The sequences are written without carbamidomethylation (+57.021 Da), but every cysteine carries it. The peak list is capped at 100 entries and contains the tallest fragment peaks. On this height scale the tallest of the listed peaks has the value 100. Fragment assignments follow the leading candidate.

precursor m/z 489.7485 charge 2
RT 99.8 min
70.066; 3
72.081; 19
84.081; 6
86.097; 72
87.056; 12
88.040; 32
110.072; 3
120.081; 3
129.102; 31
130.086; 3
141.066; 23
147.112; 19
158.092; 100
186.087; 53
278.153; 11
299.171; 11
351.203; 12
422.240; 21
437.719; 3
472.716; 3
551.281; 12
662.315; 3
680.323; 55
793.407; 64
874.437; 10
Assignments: a2+ at 158.09, immonium L/I at 86.10, y7+ at 793.41, y6+ at 680.32, b2+ at 186.09, y1-H2O+ at 129.10, y4+ at 422.24, y1+ at 147.11, y5+ at 551.28, a1+ at 87.06, y3+ at 351.20, b3+ at 299.17, immonium K-NH3 at 84.08, y6-H2O+ at 662.32, immonium F at 120.08, y1-NH3+ at 130.09
Possible peptides:
#1 NALEEAGFK | 0.99
Theoretical neutral mass: 977.4818 Da; Intensity explained: 82%; Cleavages seen: 6 of 8; Organism: Pseudomonas putida

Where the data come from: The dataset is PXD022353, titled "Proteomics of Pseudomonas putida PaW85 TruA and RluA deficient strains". Sample species: Pseudomonas putida KT2440. Experimental condition: strain: PaW85 (KT2440 isogenic); material: whole cells; genotype: truA deletion; medium: M9 glucose + casamino acids; time: mid-log phase. Cleaved with trypsin. Instrument used: LTQ Orbitrap XL.